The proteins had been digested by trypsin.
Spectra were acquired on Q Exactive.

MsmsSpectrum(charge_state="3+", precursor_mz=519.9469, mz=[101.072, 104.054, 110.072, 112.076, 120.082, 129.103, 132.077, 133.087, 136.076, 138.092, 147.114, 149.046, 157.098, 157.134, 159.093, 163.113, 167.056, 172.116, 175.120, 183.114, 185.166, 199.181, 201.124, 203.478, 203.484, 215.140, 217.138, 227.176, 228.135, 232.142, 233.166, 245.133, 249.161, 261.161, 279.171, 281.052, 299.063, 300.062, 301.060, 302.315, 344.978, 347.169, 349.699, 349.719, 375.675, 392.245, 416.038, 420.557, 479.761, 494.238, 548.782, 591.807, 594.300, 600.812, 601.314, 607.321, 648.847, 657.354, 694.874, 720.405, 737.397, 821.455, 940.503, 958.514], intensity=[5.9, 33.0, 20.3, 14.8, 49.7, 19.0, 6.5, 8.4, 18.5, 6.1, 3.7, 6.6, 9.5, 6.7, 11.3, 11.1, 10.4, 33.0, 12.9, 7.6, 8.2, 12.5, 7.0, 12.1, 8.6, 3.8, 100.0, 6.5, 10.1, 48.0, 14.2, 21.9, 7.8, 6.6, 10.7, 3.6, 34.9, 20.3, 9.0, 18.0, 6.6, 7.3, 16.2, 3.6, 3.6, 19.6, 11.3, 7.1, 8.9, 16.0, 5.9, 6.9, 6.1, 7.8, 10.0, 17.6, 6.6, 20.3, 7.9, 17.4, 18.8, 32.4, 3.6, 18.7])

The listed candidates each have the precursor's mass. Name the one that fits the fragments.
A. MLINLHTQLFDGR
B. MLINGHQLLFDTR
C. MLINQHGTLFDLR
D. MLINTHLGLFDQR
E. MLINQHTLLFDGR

It's E: MLINQHTLLFDGR.

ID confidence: near certain
Matched peaks:
imm Q: 101.072
imm M: 104.054
imm H: 110.072
imm F: 120.082
y1: 175.120
int. LI-28: 199.181
int. TL: 215.140
a2: 217.138
int. LI: 227.176
int. IN: 228.135
y2: 232.142
int. LF-28: 233.166
b2: 245.133
int. LF: 261.161
y3: 347.169
y8(2+): 479.761
y4: 494.238
y10-18(2+): 591.807
y10(2+): 600.812
y10(2+) iso1: 601.314
y5: 607.321
y11-17(2+): 648.847
y11(2+): 657.354
y6: 720.405
y7: 821.455
y8-18: 940.503
y8: 958.514